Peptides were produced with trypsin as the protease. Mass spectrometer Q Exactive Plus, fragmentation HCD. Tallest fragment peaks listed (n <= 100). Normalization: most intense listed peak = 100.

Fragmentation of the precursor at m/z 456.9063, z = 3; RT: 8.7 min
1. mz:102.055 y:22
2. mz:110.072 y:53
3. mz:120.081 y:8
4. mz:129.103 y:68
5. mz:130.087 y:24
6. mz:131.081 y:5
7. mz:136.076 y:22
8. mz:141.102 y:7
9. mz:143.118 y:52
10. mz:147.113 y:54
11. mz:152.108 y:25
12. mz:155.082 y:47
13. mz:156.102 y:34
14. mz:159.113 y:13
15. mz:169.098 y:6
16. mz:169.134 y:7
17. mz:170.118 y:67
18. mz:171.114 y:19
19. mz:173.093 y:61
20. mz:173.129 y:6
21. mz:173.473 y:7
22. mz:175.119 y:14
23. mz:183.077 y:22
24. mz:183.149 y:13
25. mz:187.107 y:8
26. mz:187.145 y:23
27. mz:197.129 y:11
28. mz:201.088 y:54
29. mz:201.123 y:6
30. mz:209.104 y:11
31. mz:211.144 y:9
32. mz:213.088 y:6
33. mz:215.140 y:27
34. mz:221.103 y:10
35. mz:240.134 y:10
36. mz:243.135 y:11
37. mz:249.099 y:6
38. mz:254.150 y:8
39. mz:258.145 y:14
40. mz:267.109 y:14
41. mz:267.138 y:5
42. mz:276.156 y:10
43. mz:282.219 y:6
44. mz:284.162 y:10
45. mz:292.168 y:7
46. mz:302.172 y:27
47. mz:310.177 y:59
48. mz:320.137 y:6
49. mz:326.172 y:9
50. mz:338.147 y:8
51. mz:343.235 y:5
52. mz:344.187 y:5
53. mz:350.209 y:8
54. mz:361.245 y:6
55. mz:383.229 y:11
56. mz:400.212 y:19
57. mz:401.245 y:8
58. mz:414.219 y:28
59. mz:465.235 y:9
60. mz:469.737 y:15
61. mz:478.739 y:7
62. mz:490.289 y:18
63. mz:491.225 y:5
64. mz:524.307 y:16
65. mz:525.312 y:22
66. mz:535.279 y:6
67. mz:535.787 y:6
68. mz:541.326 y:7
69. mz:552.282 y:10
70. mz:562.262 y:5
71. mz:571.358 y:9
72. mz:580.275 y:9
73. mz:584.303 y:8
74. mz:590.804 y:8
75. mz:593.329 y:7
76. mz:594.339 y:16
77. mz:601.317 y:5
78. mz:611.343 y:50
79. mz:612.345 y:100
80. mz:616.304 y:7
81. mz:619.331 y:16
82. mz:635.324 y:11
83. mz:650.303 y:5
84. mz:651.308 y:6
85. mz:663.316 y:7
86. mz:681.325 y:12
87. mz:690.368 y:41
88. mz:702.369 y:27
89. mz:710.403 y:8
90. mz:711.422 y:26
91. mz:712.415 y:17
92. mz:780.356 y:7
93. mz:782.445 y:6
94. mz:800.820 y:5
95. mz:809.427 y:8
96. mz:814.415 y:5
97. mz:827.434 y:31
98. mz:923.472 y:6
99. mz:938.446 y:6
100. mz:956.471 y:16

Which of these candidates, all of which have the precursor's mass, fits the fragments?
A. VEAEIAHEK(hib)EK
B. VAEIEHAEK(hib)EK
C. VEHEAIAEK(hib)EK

Pick B, VAEIEHAEK(hib)EK. Matched b and y ions by option: 8 for A, 12 for B and 6 for C.

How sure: probable
Ions assigned: 147.11 y1, 276.16 y2, 490.29 y3, 619.33 y4, 690.37 y5, 827.43 y6, 414.22 y6++, 956.47 y7, 478.74 y7++, 535.28 y8++, 635.32 y10++, 171.11 b2, 129.10 y1-H2O, 130.09 y1-NH3, 258.15 y2-H2O, 601.32 y4-H2O, 809.43 y6-H2O, 469.74 y7-H2O++, 590.80 y9-H2O++, 143.12 a2, 320.14 int(EHA-H2O), 338.15 int(EHA), 552.28 int(HAEK(hib)), 102.06 E immonium, 110.07 H immonium